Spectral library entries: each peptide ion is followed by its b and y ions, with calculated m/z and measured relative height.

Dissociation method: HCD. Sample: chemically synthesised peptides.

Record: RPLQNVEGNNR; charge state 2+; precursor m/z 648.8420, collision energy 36
```text
#1 175.119(526) = y1
#2 289.162(53) = y2
#3 460.226(579) = y4
#4 495.304(105) = b4
#5 570.791(210) = y10^2+
#6 589.269(210) = y5
#7 609.347(210) = b5
#8 688.337(158) = y6
#9 708.415(158) = b6
#10 802.380(210) = y7
#11 837.458(631) = b7
#12 894.479(210) = b8
#13 930.439(315) = y8
#14 1008.522(263) = b9
#15 1043.523(210) = y9
#16 1122.565(210) = b10
#17 1140.576(999) = y10
```

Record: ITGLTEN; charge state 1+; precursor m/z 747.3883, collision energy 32
```text
#1 133.061(319) = y1
#2 215.139(550) = b2
#3 262.103(261) = y2
#4 272.160(999) = b3
#5 363.151(565) = y3
#6 385.245(130) = b4
#7 486.292(203) = b5
#8 533.257(87) = y5
#9 615.335(130) = b6
#10 634.304(101) = y6
```

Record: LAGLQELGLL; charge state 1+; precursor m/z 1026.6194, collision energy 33
```text
#1 132.102(10) = y1
#2 185.128(140) = b2
#3 242.150(999) = b3
#4 245.186(50) = y2
#5 302.207(30) = y3
#6 355.234(360) = b4
#7 415.292(40) = y4
#8 483.293(230) = b5
#9 544.334(20) = y5
#10 612.335(490) = b6
#11 672.393(30) = y6
#12 725.419(100) = b7
#13 782.441(190) = b8
#14 895.525(40) = b9
```